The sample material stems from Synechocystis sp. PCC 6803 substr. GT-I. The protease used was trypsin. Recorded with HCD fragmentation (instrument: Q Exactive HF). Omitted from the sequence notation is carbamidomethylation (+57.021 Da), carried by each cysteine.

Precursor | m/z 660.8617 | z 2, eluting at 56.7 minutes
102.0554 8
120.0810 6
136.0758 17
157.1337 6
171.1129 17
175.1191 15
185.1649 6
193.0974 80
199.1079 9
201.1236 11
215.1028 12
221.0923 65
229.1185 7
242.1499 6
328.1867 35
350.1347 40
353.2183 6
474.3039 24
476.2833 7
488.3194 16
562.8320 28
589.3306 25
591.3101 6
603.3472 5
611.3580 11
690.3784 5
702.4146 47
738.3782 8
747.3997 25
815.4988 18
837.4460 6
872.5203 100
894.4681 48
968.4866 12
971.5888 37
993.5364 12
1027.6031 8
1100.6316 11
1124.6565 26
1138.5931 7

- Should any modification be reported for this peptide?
  The answer is no.

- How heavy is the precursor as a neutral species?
  Evaluating 2 × (m/z − 1.00728) gives 1319.709 Da.

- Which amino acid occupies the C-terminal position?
  R, that is, arginine.

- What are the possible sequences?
  GYEVGILDSLVR
Reliability: 0.99

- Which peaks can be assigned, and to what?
  y1 175.12; y4 474.30; y5 589.33; y6 702.41; y7 815.50; y8 872.52; y9 971.59; y10 1100.63; b2 221.09; b3 350.13; a2 193.10; int. GI 171.11; int. SL 201.12; int. EV 229.12; immonium E 102.06; immonium Y 136.08

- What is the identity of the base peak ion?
  mz=872.5203; ion=y8; description=the last 8 residues (GILDSLVR), charge 1+